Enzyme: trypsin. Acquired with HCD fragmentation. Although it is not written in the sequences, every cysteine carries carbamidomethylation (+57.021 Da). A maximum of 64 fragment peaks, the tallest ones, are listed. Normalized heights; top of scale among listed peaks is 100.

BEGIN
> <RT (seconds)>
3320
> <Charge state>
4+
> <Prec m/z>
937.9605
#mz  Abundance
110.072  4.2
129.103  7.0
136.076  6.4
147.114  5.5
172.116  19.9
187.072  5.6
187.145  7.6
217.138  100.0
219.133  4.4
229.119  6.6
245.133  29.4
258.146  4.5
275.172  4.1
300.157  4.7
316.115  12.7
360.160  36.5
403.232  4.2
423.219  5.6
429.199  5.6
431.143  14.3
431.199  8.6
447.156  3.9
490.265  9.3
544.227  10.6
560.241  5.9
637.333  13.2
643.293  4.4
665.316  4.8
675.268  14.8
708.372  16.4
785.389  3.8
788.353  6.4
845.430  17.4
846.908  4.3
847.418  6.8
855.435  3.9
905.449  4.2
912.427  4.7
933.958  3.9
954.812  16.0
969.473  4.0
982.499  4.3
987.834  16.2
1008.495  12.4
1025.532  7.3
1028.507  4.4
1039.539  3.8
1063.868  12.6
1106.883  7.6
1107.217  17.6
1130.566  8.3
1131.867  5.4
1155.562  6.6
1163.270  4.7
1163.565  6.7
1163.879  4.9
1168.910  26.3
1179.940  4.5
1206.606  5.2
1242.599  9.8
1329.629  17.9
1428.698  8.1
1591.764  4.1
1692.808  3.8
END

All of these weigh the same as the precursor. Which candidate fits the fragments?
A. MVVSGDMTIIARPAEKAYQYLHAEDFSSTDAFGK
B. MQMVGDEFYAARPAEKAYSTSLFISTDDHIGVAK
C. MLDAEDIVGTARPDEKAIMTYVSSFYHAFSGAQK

C fits best. b and y ions matched to peaks: 2 for A, 3 for B and 32 for C.

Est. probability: 99%
Peak labels:
- 217.138: a2
- 360.160: b3
- 245.133: b2
- 1168.910: y32^3+
- 1329.629: y12
- 1107.217: y30^3+ iso1
- 845.430: y8
- 708.372: y7
- 987.834: y27^3+
- 954.812: y26^3+
- 675.268: b6
- 431.143: internal DAED
- 637.333: y6
- 316.115: internal DAE
- 1063.868: y29^3+
- 1008.495: y9
- 1242.599: y11
- 490.265: y5
- 431.199: b4
- 1130.566: y31^3+
- 1428.698: y13
- 1106.883: y30^3+
- 1025.532: y28^3+
- 129.103: y1-H2O
- 1155.562: y10
- 229.119: internal LD
- 788.353: b7
- 136.076: imm(Y)
- 560.241: b5
- 429.199: internal LDAE
- 187.072: internal DA
- 423.219: y8^2+
- 147.114: y1
- 1206.606: y33^3+
- 665.316: y12^2+
- 300.157: internal LDA
- 912.427: y16^2+
- 258.146: y2-NH3
- 846.908: y15^2+
- 110.072: imm(H)
- 403.232: y4
- 1591.764: y14
- 275.172: y2
- 1692.808: y15